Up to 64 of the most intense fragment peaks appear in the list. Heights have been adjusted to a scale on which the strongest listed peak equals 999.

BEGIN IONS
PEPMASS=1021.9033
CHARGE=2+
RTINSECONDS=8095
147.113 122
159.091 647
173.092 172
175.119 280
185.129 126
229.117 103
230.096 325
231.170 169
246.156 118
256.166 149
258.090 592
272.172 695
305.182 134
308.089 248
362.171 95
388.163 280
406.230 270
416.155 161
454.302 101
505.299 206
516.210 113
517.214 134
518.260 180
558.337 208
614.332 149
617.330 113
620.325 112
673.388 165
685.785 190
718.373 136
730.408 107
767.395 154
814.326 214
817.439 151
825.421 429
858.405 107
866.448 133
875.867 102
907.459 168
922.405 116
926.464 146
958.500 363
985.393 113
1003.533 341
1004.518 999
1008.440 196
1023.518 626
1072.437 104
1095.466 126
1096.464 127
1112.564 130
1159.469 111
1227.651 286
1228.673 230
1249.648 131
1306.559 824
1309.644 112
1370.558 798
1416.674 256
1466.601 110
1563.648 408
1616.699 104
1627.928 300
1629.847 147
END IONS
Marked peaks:
ion	m/z
y1 +R	175.119
y2 +A	246.156
y8	985.393
y9 +S	1072.437
y10 +S	1159.469
y12 +PN	1370.558
y12 2+	685.785
y14 2+ +PC(cam)	814.326
b4	416.155
y9-CH4SO	1008.440
y10-CH4SO	1095.466
y12-CH4SO	1306.559
y13-CH4SO	1466.601
y14-CH4SO	1563.648
a4	388.163
imm W	159.091
y10-CH4SO M+1	1096.464
Proposed sequence: GGDWPC(cam)PNSSC(cam)GNM(ox)NFAR
Certainty: 0.90
Modified residues: carbamidomethylation on C6, carbamidomethylation on C11 and oxidation on M14 | Chemical formula: C82H119N27O29S3 | Calculated mass: 2041.7829 Da | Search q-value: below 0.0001 | Taxon: Danio rerio | Observed mass: 2041.792 Da | Residues the ladder does not order: G1-W4, P5-C6, P7-N8, C11-F16

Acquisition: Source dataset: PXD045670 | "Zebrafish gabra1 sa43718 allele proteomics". The sample was obtained from Danio rerio. Sample details: material: whole brain homogenate. Protein digestion was performed with trypsin. The data come from Q Exactive.